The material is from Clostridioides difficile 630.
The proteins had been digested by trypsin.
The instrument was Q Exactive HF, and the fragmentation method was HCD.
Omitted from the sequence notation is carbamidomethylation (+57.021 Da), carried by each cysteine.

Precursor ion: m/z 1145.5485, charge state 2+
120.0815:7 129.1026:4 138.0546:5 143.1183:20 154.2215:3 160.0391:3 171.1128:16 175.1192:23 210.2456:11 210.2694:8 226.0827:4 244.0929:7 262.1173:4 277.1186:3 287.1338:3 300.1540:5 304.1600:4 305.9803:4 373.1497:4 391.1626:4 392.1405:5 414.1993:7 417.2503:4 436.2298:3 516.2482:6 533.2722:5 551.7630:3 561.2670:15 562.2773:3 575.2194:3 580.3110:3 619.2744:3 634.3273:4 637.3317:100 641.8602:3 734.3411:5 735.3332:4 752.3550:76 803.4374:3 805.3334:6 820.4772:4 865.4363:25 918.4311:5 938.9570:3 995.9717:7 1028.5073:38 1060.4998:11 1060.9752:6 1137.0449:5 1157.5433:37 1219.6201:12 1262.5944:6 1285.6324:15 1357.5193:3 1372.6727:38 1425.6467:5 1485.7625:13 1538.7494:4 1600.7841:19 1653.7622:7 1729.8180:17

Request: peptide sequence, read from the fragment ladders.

The 2+ precursor at m/z 1145.5485 corresponds to a neutral mass of 2289.082 Da.

y series read C-terminus first; origin at water plus a proton (19.018):
y1 175.1192: +156.1014 = R
y2 304.1600: +129.0408 = E
y3 417.2503: +113.0903 = L/I
y4 580.3110: +163.0607 = Y
y5 637.3317: +57.0207 = G
y6 752.3550: +115.0233 = a gap consistent with D
y7 865.4363: +113.0813 = L/I
y8 1028.5073: +163.0710 = Y
y9 1157.5433: +129.0360 = E
y10 1285.6324: +128.0891 = K
y11 1372.6727: +87.0403 = S
y12 1485.7625: +113.0898 = L/I
y13 1600.7841: +115.0216 = D
y14 1729.8180: +129.0339 = E
Gap between the last y ion and the whole peptide (MH+): 560.27 = residues not identified by this step

b series | from N-terminus | start H+ (1.007):
b2 171.1128: +170.1055 = tentatively A + V, or G + L/I, order unknown
b3 300.1540: +129.0412 = E
b4 414.1993: +114.0453 = N
b5 561.2670: +147.0677 = F
b7 805.3334: +244.0664 = tentatively D + E, order unknown
b8 918.4311: +113.0977 = L/I
b? 1262.5944: +344.1633 = residues not identified by this step
b? 1425.6467: +163.0523 = Y
b? 1538.7494: +113.1027 = L/I
b? 1653.7622: +115.0128 = a gap consistent with D

Putting the steps together: <gap 170.1055>ENFEDLSKEYL<gap 115.0128>GYLER. This is not a full sequence. L is written for L/I.

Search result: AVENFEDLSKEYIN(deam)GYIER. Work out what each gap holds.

The gap of 170.1055 is AV, calculated 170.106.
The gap of 115.0128 is N(deam), calculated 115.027.
Peptide mass: 2289.080 Da (calculated).

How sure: 0.99
Marked peaks:
ion	m/z
imm F	120.0815
a2	143.1183
b2	171.1128
y1	175.1192
internal EN-H2O	226.0827
internal EN	244.0929
internal NF	262.1173
internal FE	277.1186
y2-NH3	287.1338
b3	300.1540
y2	304.1600
internal ENF-H2O	373.1497
internal ENF	391.1626
b4	414.1993
y3	417.2503
a5	533.2722
b5	561.2670
y4	580.3110
y10-H2O++	634.3273
y5	637.3317
y6-H2O	734.3411
y6-NH3	735.3332
y6	752.3550
b7	805.3334
y7	865.4363
b8	918.4311
y15++	938.9570
y16++	995.9717
y8	1028.5073
y17++	1060.4998
prec-NH3++	1137.0449
y9	1157.5433
b11	1262.5944
y10	1285.6324
y11	1372.6727
b12	1425.6467
y12	1485.7625
b13	1538.7494
y13	1600.7841
b14	1653.7622
y14	1729.8180